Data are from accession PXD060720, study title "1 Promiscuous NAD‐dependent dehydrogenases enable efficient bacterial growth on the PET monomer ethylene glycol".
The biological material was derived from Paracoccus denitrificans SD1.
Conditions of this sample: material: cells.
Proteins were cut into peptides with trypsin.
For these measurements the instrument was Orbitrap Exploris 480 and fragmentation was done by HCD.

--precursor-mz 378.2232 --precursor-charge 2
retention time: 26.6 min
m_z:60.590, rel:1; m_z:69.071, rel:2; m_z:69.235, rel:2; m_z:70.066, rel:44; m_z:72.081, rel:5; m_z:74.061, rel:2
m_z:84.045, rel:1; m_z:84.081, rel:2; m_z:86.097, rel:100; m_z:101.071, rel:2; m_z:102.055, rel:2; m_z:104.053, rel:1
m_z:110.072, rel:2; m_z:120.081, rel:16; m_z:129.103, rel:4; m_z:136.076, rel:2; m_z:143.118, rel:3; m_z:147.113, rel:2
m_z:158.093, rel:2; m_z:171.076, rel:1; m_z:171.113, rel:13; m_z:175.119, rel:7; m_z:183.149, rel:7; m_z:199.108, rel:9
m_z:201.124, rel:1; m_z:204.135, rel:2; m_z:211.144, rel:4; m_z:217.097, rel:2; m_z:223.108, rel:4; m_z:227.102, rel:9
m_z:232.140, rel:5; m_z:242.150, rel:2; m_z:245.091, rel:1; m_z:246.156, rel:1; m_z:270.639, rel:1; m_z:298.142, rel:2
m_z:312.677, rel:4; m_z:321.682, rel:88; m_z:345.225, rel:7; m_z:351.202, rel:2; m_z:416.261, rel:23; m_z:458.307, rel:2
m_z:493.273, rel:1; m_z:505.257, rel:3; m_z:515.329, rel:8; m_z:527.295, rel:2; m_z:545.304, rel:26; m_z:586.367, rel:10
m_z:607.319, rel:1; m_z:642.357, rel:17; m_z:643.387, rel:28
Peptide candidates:
1) LPEALGR (0.80)
2) IPEAIGR (0.15)
Measured neutral mass: 754.432 Da
Fragment ions (first sequence): immonium P (70.066), immonium E-H2O (84.045), immonium L/I (86.097), immonium E (102.055), internal LG-CO (143.118), y1-NH3 (158.093), internal LG (171.113), y1 (175.119), a2 (183.149), internal PE-CO (199.108), b2 (211.144), internal PE (227.102), y2 (232.140), internal ALG (242.150), internal PEA (298.142), y6-H2O++ (312.677), y6++ (321.682), y3 (345.225), y4 (416.261), y5-H2O (527.295), y5 (545.304), y6 (642.357)